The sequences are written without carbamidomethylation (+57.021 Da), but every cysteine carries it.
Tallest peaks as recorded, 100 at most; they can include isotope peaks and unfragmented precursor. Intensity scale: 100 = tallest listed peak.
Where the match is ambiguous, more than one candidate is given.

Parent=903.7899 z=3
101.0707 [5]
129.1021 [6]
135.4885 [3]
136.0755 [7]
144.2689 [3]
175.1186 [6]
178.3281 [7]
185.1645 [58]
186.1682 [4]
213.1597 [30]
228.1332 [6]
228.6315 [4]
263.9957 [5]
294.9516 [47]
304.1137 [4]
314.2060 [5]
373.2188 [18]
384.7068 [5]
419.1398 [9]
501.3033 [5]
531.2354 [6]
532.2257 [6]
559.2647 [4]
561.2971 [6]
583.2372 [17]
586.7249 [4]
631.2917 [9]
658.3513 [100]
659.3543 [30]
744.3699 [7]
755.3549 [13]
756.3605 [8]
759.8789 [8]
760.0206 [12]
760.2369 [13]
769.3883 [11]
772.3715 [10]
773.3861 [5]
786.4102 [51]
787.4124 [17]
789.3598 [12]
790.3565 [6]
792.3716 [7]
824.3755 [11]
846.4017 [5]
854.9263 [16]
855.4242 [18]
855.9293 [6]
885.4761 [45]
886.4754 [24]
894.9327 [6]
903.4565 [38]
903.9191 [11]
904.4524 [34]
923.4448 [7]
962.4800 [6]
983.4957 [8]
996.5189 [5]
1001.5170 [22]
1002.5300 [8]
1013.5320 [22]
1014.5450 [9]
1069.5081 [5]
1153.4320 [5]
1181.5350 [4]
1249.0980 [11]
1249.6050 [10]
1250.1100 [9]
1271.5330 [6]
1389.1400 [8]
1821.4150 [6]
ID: VITSDDLKEPPSGEDLQVQPSTPTR (confidence 99%)
Mods: none | Chemical formula: C115H189N31O44 | Error: -1.0 ppm | Share of listed intensity explained: 64% | Backbone bonds with an ion: 13 of 24 | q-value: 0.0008 | Observed mass: 2708.348 Da | Order taken from the database: V1-I2, S4-D6, K8-E9, P10-D15, S21-T22, P23-T24
Peak labels:
immonium Q: 101.0707
y1+: 175.1186
a2+: 185.1645
a2+ iso1: 186.1682
b2+: 213.1597
internal QV: 228.1332
y4-H2O++: 228.6315
internal TSD: 304.1137
b3+: 314.2060
y3+: 373.2188
y7-H2O++: 384.7068
internal TSDD: 419.1398
y5+: 561.2971
internal PPSGED: 583.2372
b6+: 631.2917
y6+: 658.3513
y6+ iso1: 659.3543
b7+: 744.3699
y7-NH3+: 769.3883
y7+: 786.4102
y7+ iso1: 787.4124
b15++: 792.3716
y16++: 854.9263
y16++ iso1: 855.4242
y16++ iso2: 855.9293
y8+: 885.4761
y8+ iso1: 886.4754
b18++: 962.4800
y18++: 983.4957
y9-NH3+: 996.5189
b9+: 1001.5170
y9+: 1013.5320
y23++: 1249.0980
y23++ iso1: 1249.6050
y23++ iso2: 1250.1100

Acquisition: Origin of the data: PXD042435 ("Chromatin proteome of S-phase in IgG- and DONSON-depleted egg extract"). The sample material stems from Xenopus laevis. Sample conditions: material: egg extract replicating chromatin; fraction: band 02. Peptides were produced with trypsin as the protease. For these measurements the instrument was Orbitrap Fusion Lumos.